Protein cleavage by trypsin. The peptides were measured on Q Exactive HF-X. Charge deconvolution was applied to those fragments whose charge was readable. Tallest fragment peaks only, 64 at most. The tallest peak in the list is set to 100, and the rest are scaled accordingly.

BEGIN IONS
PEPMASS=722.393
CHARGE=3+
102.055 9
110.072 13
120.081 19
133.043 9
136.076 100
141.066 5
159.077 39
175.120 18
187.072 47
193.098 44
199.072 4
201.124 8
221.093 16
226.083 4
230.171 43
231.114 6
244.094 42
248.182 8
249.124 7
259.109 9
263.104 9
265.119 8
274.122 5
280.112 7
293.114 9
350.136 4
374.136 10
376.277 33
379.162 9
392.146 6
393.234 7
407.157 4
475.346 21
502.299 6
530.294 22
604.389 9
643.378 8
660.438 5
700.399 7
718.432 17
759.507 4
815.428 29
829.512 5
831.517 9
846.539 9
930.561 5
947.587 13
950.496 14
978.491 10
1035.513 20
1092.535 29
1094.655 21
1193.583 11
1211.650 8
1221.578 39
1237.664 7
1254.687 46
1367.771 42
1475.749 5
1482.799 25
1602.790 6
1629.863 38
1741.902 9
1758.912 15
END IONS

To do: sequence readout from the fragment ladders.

Precursor m/z = 722.393, charge = 3+, neutral mass = 2164.157 Da.

For the y series, read from the C-terminus and start from water plus a proton (19.018):
y1 376.277: +357.259 = K(+229.16)
y2 475.346: +99.069 = V
y3 604.389: +129.043 = E
y4 718.432: +114.043 = N
y5 831.517: +113.085 = L/I
Step from the last y ion to MH+: 1333.65 = unidentified residues

The b-ion series, read from the N-terminus, with a start of 1.007 (one proton):
b1 393.234: +392.227 = Y with the terminal +229.16
b2 530.294: +137.060 = H
b3 643.378: +113.084 = L/I
b4 700.399: +57.021 = G
b5 815.428: +115.029 = D
b6 978.491: +163.063 = Y
b7 1035.513: +57.022 = G
b8 1092.535: +57.022 = G
b9 1221.578: +129.043 = E

Between the cleavages of b 1221.578 and y 831.517, by the precursor mass: 113.08 = L/I

The matching sequence is (tmt)-YHLGDYGGEILNEVK(tmt), which has a calculated mass of 2164.157 Da. Telling L from I takes more than these masses.

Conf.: confident, 99%
Marked peaks: {"imm Y": 136.076, "whole tag": 230.171, "int. GGE": 244.094, "b9": 1221.578, "y1": 376.277, "b5": 815.428, "b8": 1092.535, "b2": 530.294, "y2": 475.346, "b7": 1035.513, "y4": 718.432, "a6": 950.496, "imm H": 110.072, "a9": 1193.583, "b6": 978.491, "y5": 831.517, "y3": 604.389, "imm E": 102.055, "b3": 643.378, "b1": 393.234, "b4": 700.399, "a2": 502.299, "int. GGE-H2O": 226.083, "int. YGGE": 407.157}